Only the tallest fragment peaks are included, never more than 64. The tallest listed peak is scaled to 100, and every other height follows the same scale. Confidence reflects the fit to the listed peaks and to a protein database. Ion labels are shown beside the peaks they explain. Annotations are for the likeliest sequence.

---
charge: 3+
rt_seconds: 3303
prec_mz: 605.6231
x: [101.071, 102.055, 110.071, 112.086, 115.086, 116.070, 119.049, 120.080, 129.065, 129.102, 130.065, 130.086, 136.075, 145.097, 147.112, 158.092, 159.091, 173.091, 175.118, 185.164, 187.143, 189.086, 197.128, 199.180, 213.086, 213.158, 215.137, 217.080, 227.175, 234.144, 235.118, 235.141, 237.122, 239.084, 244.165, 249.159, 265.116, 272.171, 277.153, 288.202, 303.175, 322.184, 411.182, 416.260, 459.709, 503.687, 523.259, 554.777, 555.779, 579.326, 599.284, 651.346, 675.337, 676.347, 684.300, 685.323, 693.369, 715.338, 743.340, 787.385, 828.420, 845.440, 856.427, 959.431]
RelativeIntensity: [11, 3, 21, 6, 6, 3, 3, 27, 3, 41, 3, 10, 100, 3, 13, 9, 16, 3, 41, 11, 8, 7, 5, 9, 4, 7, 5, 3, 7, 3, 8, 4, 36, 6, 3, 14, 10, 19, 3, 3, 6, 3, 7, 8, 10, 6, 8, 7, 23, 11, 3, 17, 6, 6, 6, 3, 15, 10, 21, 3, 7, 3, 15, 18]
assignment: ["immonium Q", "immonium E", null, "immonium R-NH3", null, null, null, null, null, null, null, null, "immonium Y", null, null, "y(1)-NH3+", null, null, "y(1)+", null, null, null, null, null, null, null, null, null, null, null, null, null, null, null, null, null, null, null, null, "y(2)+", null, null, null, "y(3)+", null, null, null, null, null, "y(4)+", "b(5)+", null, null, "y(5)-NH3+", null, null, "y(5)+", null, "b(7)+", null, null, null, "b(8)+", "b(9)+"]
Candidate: NREQASGLCYNYQIR 0.99
Calculated mass: 1813.8530 Da
Error: -3.0 ppm
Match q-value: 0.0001
Protein match: Mucin-5AC (MUC5AC, P98088)
Location: 1458-1472
Species: Homo sapiens

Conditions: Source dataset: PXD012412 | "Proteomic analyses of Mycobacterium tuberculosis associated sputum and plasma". Species listed for the study: Mycobacterium tuberculosis and Homo sapiens. Sample details: extract: FASP tryptic digest. Proteins were proteolysed with trypsin. MS2 spectra: HCD, acquired on Q Exactive.